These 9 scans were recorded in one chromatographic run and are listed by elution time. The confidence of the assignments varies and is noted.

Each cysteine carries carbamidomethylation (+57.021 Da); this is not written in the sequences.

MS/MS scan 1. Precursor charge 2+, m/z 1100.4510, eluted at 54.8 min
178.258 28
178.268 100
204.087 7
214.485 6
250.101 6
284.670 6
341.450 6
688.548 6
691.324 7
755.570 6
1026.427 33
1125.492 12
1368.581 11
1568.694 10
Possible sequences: no reliable match

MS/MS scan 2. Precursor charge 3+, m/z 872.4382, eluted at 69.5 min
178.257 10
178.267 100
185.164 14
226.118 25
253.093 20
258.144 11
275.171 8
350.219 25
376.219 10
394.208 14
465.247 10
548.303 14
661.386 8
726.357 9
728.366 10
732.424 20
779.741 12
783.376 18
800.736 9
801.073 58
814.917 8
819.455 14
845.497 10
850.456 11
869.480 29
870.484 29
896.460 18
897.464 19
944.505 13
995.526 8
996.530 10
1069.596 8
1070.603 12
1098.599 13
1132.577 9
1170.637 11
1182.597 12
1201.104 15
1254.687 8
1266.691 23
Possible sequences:
#1 VMHDN[Deamidated]FGIVEGLMTTVHAITATQK selected as M+1 90%
Chemical formula: C114H184N30O36S2; Source protein: Glyceraldehyde-3-phosphate dehydrogenase (A0A8I5R544); Position in protein: 163-186; Stretches of unproven order: V1-I8, V9-M13, T15-V16, T20-A21, Q23-K24
Ions assigned: 258.14 is y2-NH3; 275.17 is y2; 376.22 is y3; 548.30 is y5; 661.39 is y6; 732.42 is y7; 850.46 is y16++; 869.48 is y8; 870.48 is y8 isotope; 1069.60 is y10; 1070.60 is y10 isotope; 1170.64 is y11

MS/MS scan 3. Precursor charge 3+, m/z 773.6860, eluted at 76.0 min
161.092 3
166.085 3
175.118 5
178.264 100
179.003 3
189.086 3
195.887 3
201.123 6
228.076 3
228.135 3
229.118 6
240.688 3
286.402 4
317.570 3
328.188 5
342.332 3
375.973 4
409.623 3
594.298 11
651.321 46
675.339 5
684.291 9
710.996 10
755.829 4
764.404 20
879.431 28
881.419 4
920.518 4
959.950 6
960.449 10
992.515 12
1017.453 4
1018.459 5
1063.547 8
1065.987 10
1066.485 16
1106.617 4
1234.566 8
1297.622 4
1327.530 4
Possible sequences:
#1 STPDGTENGDFLALDLGGTNFR + a sodium ion in place of a proton (+21.982 Da) (site open) 40%
#2 anything else 60%
Ions assigned: 161.09 is a2; 175.12 is y1; 189.09 is b2; 201.12 is internal-LD-CO; 228.14 is internal-LGG; 229.12 is internal-LD; 594.30 is y5; 651.32 is y6; 711.00 is y20+++; 764.40 is y7; 879.43 is y8; 959.95 is y18++; 960.45 is y18++ isotope; 992.52 is y9; 1017.45 is y19++; 1063.55 is y10; 1065.99 is y20++; 1066.49 is y20++ isotope; 1327.53 is b13

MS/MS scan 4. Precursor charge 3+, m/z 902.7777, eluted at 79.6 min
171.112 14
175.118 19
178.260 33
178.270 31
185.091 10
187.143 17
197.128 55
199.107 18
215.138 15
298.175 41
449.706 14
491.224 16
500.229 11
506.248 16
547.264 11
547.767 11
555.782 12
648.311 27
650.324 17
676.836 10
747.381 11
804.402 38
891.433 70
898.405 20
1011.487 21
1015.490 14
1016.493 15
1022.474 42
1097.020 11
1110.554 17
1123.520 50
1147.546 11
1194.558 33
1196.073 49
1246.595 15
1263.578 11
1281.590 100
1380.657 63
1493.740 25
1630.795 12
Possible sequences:
#1 LTTPTYGDLNHLVSATM[Oxidation]S[Dehydrated]GVTTCLR 85%
#2 anything else 15%
Chemical formula: C115H188N32O39S2; Precursor mass error: -1.5 ppm; Stretches of unproven order: L1-T2, G7-N10, M17-V20, T21-L24
Ions assigned: 171.11 is internal-TP-CO; 175.12 is y1; 187.14 is a2; 197.13 is b2-H2O; 199.11 is internal-TP; 215.14 is b2; 298.18 is b3-H2O; 650.32 is y5; 747.38 is y14++; 1015.49 is y19++; 1022.47 is y9; 1097.02 is y20++; 1123.52 is y10; 1147.55 is y21++; 1194.56 is y11; 1196.07 is y22++; 1246.60 is y23++; 1263.58 is y12-H2O; 1281.59 is y12; 1380.66 is y13; 1493.74 is y14; 1630.80 is y15

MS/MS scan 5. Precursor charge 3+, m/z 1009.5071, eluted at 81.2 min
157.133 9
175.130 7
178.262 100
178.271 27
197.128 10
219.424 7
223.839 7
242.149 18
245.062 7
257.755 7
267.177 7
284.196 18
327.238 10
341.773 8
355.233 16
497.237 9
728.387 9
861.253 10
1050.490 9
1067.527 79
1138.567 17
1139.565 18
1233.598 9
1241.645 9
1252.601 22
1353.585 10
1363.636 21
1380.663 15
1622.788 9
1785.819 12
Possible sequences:
#1 LGLALNYSVFYYEIQNAPE[Methyl]QACHLAK 35%
#2 anything else 65%
Ions assigned: 242.15 is internal-IQ; 284.20 is b3; 327.24 is a4; 355.23 is b4; 497.24 is internal-YSVF; 1050.49 is y9-NH3; 1067.53 is y9; 1138.57 is y10; 1139.57 is y10 isotope; 1241.65 is b11; 1252.60 is y11; 1363.64 is y12-NH3; 1380.66 is y12; 1622.79 is y14

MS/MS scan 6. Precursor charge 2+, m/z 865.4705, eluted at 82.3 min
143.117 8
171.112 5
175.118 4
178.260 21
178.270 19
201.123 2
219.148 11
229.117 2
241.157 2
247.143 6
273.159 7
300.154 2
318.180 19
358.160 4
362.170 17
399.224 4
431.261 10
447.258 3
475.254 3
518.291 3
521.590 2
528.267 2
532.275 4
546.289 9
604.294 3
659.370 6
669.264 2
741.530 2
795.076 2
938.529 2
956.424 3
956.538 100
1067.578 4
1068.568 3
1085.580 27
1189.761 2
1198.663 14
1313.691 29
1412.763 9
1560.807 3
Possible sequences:
#1 AVFVDLEPTVIDE[Methyl]IR 85%
#2 anything else 15%
Chemical formula: C79H128N18O25; Precursor mass error: -1.9 ppm; Source protein: Tubulin alpha chain (TUBA4A, A0A8I5NZD6); Position in protein: 65-79; Stretches of unproven order: A1-V2, P8-V10, E13-I14
Ions assigned: 143.12 is a2; 171.11 is b2; 175.12 is y1; 201.12 is internal-TV; 219.15 is internal-VF-CO; 229.12 is internal-DL; 247.14 is internal-VF; 318.18 is b3; 358.16 is internal-DLE; 362.17 is internal-FVD; 431.26 is y3; 475.25 is internal-FVDL; 532.28 is b5; 546.29 is y4; 659.37 is y5; 938.53 is y8-H2O; 956.54 is y8; 1067.58 is y9-H2O; 1085.58 is y9; 1198.66 is y10; 1313.69 is y11; 1412.76 is y12

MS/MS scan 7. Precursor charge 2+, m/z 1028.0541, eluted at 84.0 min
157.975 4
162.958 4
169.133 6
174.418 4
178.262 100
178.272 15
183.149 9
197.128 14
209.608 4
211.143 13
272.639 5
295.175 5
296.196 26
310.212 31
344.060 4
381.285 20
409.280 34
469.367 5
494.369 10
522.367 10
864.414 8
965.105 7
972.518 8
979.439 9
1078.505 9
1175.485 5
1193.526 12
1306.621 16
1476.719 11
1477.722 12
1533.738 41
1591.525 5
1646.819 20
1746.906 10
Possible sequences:
#1 LPVVIGGLLDVDCSE[Methyl]DVIK 40%
#2 LPVVIGGLLDVDCSED[Methyl]VIK 40%
#3 anything else 20%
Localization is not certain.
Source protein: Clathrin heavy chain (CLTC, A0A096P4W8); Position in protein: 816-834
Ions assigned (top candidate): 169.13 is internal-PV-CO; 183.15 is a2; 197.13 is internal-PV; 211.14 is b2; 296.20 is internal-PVV; 310.21 is b3; 381.29 is a4; 409.28 is b4; 494.37 is a5; 522.37 is b5; 864.41 is y7; 979.44 is y8; 1078.51 is y9; 1193.53 is y10; 1306.62 is y11; 1476.72 is y13; 1477.72 is y13 isotope; 1533.74 is y14; 1646.82 is y15

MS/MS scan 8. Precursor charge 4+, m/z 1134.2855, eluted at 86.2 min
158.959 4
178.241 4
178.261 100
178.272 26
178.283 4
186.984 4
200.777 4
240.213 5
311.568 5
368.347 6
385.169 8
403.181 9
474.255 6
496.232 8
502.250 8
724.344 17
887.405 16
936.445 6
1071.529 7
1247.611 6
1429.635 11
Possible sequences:
#1 VSDTVVEPYNATLSVHQLVENTDETYSIDNEALYD[Methyl]ICFR 25%
#2 VSDTVVEPYNATLSVHQLVENTDETYSIDNEALYDICFR[Methyl] 15%
#3 anything else 60%
Localization is not certain.
Ions assigned (top candidate): 385.17 is b4-H2O; 403.18 is b4; 474.26 is a5; 502.25 is b5; 724.34 is y5; 887.41 is y6; 1071.53 is y8; 1247.61 is b23-H2O++; 1429.64 is y11

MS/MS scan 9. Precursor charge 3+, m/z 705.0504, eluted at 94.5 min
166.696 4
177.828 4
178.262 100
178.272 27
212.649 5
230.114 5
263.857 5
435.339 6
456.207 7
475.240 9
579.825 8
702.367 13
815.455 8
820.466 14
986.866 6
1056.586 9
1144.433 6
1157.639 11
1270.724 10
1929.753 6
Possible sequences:
#1 N[Deamidated]GTSIIQGALTQLIQVYHR 90%
Chemical formula: C93H153N27O29; Precursor mass error: -1.6 ppm; Source protein: Vacuolar protein sorting-associated protein 52 homolog (VPS52, A0A096NHH0); Position in protein: 669-687; Stretches of unproven order: N1-I5, I6-A9, Q12-L13, Q15-V16, Y17-R19
Ions assigned: 456.21 is b5-H2O; 475.24 is y3; 702.37 is y5; 815.46 is y6; 820.47 is y14++; 1056.59 is y8; 1157.64 is y9; 1270.72 is y10

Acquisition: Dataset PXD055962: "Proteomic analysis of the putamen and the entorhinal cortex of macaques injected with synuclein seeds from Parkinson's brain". Conditions of this sample: organism: Papio (baboon). For digestion, trypsin was used. Spectra were acquired by HCD fragmentation; the instrument was Orbitrap Fusion Lumos.